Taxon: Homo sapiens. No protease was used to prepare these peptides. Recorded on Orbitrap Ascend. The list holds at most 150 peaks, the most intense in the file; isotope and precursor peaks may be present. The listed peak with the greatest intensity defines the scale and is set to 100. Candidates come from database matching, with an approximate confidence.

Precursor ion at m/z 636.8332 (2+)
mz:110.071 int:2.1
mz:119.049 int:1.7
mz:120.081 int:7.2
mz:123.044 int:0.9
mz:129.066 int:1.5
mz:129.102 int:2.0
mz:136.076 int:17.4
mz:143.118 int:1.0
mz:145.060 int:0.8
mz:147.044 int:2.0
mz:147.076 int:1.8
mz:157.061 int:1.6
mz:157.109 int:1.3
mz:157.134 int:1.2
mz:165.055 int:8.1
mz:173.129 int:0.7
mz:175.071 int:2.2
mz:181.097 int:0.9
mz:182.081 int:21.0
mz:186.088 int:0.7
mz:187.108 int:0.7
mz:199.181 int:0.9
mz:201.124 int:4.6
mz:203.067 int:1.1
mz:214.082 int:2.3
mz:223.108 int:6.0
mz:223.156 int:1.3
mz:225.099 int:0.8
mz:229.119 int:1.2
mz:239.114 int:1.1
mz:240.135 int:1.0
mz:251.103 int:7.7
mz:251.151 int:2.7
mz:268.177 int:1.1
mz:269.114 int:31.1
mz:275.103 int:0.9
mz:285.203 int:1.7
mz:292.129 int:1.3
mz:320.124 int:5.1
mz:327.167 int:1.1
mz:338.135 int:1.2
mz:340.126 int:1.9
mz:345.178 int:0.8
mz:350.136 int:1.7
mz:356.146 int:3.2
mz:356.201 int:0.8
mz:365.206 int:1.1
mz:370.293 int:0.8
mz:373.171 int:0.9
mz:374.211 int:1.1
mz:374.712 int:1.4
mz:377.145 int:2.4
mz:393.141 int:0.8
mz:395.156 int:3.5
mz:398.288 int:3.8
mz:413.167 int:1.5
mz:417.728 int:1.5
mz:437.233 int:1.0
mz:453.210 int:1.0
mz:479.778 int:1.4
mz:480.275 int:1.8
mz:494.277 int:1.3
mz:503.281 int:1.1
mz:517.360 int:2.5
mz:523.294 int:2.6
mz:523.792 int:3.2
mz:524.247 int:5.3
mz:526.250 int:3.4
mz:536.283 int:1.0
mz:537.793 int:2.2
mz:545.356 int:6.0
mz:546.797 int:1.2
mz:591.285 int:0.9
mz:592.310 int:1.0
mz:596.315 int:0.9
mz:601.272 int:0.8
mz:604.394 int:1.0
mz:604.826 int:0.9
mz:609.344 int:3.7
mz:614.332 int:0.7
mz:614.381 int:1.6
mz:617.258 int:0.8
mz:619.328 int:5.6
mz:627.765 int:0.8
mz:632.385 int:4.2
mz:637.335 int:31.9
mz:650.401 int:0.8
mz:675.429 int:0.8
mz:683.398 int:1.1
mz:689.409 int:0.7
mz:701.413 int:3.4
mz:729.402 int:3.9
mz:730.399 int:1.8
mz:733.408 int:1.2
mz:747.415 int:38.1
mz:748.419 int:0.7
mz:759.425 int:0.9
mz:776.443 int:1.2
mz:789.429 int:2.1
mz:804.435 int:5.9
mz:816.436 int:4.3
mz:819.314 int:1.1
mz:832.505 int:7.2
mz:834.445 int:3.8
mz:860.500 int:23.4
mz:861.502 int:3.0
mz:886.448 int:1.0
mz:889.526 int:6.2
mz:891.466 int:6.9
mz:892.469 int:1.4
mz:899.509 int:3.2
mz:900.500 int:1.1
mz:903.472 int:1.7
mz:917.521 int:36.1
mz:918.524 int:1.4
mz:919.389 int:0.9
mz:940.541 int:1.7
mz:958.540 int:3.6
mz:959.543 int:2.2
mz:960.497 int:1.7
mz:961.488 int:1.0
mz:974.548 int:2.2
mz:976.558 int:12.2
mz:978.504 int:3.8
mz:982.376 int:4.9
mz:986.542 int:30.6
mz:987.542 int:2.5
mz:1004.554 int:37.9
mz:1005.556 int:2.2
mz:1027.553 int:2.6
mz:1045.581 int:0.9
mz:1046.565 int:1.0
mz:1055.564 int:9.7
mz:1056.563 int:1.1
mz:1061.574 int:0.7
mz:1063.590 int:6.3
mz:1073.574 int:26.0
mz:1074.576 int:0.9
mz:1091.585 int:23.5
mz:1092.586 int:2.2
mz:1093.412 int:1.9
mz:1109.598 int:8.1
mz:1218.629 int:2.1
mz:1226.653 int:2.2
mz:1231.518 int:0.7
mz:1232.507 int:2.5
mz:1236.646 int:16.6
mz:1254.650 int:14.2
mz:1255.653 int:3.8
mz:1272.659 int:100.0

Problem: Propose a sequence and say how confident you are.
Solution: RKLFSDLGSSY [almost certain]

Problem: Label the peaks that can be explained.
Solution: 120.081 is imm. F; 136.076 is imm. Y; 145.060 is GS internal; 147.076 is SS-CO internal; 157.061 is SS-H2O internal; 175.071 is SS internal; 182.081 is y1; 201.124 is DL-CO internal; 203.067 is SD internal; 229.119 is DL internal; 251.103 is y2-H2O; 268.177 is b2-NH3; 269.114 is y2; 285.203 is b2; 338.135 is y3-H2O; 345.178 is LGSS internal; 350.136 is FSD internal; 356.146 is y3; 365.206 is b6-H2O^2+; 370.293 is a3; 373.171 is SDLG internal; 374.211 is b6^2+; 395.156 is y4-H2O; 398.288 is b3; 413.167 is y4; 517.360 is a4; 526.250 is y5; 545.356 is b4; 604.394 is a5; 614.381 is b5-H2O; 632.385 is b5; 729.402 is b6-H2O; 730.399 is b6-H2O iso1; 747.415 is b6; 748.419 is b6 iso1; 832.505 is a7; 860.500 is b7; 861.502 is b7 iso1; 889.526 is a8; 899.509 is b8-H2O; 900.500 is b8-NH3; 917.521 is b8; 918.524 is b8 iso1; 976.558 is a9; 986.542 is b9-H2O; 987.542 is b9-H2O iso1; 1004.554 is b9; 1005.556 is b9 iso1; 1063.590 is a10; 1073.574 is b10-H2O; 1074.576 is b10-H2O iso1; 1091.585 is b10; 1092.586 is b10 iso1; 1272.659 is p

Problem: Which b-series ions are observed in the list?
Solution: b2, b3, b4, b5, b6, b7, b8, b9 and b10.

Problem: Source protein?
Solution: Protein FAM3D (FAM3D, Q96BQ1), residues 159 to 169.

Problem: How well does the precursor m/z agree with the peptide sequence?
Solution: +0.7 ppm, based on a calculated m/z of 636.8328.